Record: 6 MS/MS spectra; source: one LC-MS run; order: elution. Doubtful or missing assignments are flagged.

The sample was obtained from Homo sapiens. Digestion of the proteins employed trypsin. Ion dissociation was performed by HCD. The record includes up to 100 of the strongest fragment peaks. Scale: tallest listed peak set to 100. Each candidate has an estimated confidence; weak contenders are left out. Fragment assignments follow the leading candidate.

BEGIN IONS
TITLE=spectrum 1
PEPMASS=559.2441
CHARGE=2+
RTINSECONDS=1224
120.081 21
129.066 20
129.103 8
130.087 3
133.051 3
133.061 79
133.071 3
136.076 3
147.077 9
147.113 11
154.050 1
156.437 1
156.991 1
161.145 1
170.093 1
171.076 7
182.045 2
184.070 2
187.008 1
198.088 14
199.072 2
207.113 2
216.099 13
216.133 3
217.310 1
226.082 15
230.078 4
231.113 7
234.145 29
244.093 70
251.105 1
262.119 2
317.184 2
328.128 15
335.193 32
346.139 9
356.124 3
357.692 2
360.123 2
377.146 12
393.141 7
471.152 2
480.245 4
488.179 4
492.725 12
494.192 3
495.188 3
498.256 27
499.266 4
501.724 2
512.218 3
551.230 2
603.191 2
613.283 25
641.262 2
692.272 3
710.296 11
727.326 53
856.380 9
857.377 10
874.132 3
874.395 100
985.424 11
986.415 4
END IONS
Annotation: {"y1 +K": 147.113, "y2 +S": 234.145, "y3 +T": 335.193, "y4 +Y": 498.256, "y5 +D": 613.283, "y6 +N": 727.326, "y7 +F": 874.395, "b2 +N[+0.9840]Q": 244.093, "y1-H2O": 129.103, "y1-NH3": 130.087, "y2-H2O": 216.133, "y3-H2O": 317.184, "y4-H2O": 480.245, "y6-NH3": 710.296, "y7-H2O": 856.380, "y8-NH3": 985.424, "y8-H2O²⁺": 492.725, "b2-H2O": 226.082, "b4-NH3": 488.179, "a2": 216.099, "internal ND": 230.078, "internal FN": 262.119, "internal FND": 377.146, "internal NDY": 393.141, "internal NDYT": 494.192, "Imm-F": 120.081, "Imm-Y": 136.076}
Peptide matches:
#1 N[+0.9840]QFNDYTSK (prob. 0.80)
#2 NQ[+0.9840]FNDYTSK (prob. 0.20)
These differ only in where the modification sits.

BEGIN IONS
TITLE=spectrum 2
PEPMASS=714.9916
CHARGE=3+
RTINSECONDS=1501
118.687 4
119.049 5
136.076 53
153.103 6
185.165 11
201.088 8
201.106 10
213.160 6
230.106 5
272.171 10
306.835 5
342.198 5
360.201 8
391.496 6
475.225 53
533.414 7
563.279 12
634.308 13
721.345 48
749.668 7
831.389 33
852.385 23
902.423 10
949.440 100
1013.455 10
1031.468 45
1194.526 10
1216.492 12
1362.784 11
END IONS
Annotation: {"y5": 563.279, "y6 +A": 634.308, "y7 +S": 721.345, "y8 +M": 852.385, "y9 +P": 949.440, "y9²⁺": 475.225, "b8": 831.389, "b9 +A": 902.423, "b10 +E": 1031.468, "b11 +Y": 1194.526, "b10-H2O": 1013.455, "internal AE": 201.088, "Imm-Y": 136.076}
Peptide matches:
#1 KDENGTSVAEYPMSASQSNK (prob. 0.90)
Elemental formula: C87H139N25O36S | Bond coverage: 8 of 19

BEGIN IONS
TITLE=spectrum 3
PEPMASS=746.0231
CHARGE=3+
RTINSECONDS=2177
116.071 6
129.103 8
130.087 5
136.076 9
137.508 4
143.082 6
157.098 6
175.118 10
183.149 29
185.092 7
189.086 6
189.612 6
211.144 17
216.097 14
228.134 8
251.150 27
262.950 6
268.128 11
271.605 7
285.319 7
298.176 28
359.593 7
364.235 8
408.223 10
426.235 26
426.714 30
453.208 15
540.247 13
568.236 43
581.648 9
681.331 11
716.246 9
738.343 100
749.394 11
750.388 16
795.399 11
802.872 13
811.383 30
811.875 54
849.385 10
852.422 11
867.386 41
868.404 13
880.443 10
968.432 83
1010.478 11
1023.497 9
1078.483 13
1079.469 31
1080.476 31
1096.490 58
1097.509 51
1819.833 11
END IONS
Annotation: {"y1 +R": 175.118, "y3 +YD": 453.208, "y4 +D": 568.236, "y6 +GL": 738.343, "y7 +E": 867.386, "y8 +T": 968.432, "y9 +Q": 1096.490, "y15²⁺": 811.383, "b2 +ST": 189.086, "y7-H2O": 849.385, "y9-H2O": 1078.483, "y9-NH3": 1079.469, "y15-NH3²⁺": 802.872, "y17-NH3": 1819.833, "b3-H2O": 268.128, "internal GV-CO": 129.103, "internal GV": 157.098, "internal PL-CO": 183.149, "internal PS": 185.092, "internal PL": 211.144, "internal SQ": 216.097, "internal VQ": 228.134, "internal PLS": 298.176, "internal PLSQ": 426.235, "Imm-Y": 136.076, "y9-NH3 M+1": 1080.476}
Peptide matches:
#1 STPLSQPSANGVQTEGLDYDR selected as M+1 (prob. 0.85)
Elemental formula: C93H147N27O37 | Bond coverage: 9 of 20

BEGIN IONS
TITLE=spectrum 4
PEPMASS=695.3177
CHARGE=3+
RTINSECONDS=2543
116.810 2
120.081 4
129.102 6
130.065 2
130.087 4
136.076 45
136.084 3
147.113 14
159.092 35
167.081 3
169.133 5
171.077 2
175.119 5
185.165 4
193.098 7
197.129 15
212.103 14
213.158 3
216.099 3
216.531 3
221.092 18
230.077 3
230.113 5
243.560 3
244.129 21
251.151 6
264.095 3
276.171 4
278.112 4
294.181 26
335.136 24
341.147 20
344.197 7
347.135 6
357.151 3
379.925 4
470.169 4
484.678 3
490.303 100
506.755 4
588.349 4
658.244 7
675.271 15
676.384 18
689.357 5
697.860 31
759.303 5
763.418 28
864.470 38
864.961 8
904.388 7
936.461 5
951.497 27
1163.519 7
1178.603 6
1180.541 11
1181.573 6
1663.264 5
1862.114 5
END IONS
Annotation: {"y1 +K": 147.113, "y2 +F": 294.181, "y3²⁺ +V": 197.129, "y4 +P": 490.303, "y5 +W": 676.384, "y6 +S": 763.418, "y7 +T": 864.470, "y8 +S": 951.497, "b2 +YG": 221.092, "b3 +N": 335.136, "b6 +PNE": 675.271, "b8 +TQ": 904.388, "y1-H2O": 129.102, "y1-NH3": 130.087, "y2-H2O": 276.171, "b6-NH3": 658.244, "b7-NH3": 759.303, "a2": 193.098, "internal NP": 212.103, "internal N[+0.9840]N": 230.077, "internal TQ": 230.113, "internal PNE": 341.147, "internal PVF": 344.197, "Imm-F": 120.081, "Imm-Y": 136.076, "Imm-W": 159.092}
Peptide matches:
#1 YGNPNETQN[+0.9840]NSTSWPVFK (prob. 0.45)
#2 YGNPNETQNN[+0.9840]STSWPVFK (prob. 0.35)
#3 YGNPNETQ[+0.9840]NNSTSWPVFK (prob. 0.10)
#4 YGNPN[+0.9840]ETQNNSTSWPVFK (prob. 0.05)
These differ only in where the modification sits.

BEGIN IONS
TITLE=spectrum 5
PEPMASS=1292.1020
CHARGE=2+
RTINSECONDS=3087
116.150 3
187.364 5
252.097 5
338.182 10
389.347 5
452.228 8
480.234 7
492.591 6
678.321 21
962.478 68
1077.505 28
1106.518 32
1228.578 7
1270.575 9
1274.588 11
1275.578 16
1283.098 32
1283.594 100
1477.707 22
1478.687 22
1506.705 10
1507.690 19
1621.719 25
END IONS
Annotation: {"y2 +YR": 338.182, "y3 +N": 452.228, "y5 +PE": 678.321, "y7 +QR": 962.478, "y8 +D": 1077.505, "y11 +WVD": 1477.707, "b9": 1106.518, "b12 +WVD": 1506.705, "b13 +D": 1621.719, "b10-H2O": 1274.588, "prec-H2O²⁺": 1283.098, "prec-NH3²⁺": 1283.594}
Peptide matches:
#1 ESILFHYTDWVDDQRPENYR (prob. 0.90)
Elemental formula: C116H163N31O37 | Bond coverage: 6 of 19

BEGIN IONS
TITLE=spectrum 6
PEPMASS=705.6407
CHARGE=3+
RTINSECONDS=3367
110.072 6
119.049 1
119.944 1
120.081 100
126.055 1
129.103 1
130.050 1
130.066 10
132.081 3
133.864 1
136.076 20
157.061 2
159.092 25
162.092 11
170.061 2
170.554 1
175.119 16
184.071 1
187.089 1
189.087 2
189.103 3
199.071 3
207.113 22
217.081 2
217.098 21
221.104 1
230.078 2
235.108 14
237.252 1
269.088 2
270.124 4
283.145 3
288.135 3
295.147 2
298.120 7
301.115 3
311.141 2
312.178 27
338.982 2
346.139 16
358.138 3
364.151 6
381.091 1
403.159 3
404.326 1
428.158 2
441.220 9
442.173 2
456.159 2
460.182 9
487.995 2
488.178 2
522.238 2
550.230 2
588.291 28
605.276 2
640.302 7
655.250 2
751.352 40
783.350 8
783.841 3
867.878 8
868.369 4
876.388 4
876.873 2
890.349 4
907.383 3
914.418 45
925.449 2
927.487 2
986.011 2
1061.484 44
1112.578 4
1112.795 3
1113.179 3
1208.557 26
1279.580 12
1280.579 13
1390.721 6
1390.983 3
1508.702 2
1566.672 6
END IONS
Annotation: {"y1 +R": 175.119, "y2 +H": 312.178, "y3 +E": 441.220, "y4 +F": 588.291, "y5 +Y": 751.352, "y6 +Y": 914.418, "y7 +F": 1061.484, "y8 +F": 1208.557, "y9 +A": 1279.580, "y9²⁺": 640.302, "y12²⁺ +GNN[+0.9840]": 783.350, "y13²⁺ +W": 876.388, "b2 +FS": 235.108, "b3 +E": 364.151, "b4 +W": 550.230, "y7-H2O²⁺": 522.238, "y13-NH3²⁺": 867.878, "b2-H2O": 217.098, "b3-H2O": 346.139, "a2": 207.113, "internal SE-CO": 189.087, "internal SE-H2O": 199.071, "internal SE": 217.081, "internal NN[+0.9840]": 230.078, "internal FY-CO": 283.145, "internal FF": 295.147, "internal NN[+0.9840]A": 301.115, "internal FY": 311.141, "internal GNN[+0.9840]A": 358.138, "internal SEW": 403.159, "internal SEWG": 460.182, "Imm-H": 110.072, "Imm-F": 120.081, "Imm-Y": 136.076, "Imm-W": 159.092, "y9 M+1": 1280.579}
Peptide matches:
#1 FSEWGNN[+0.9840]AFFYYFEHR (prob. 0.60)
#2 FSEWGN[+0.9840]NAFFYYFEHR (prob. 0.40)
These differ only in where the modification sits.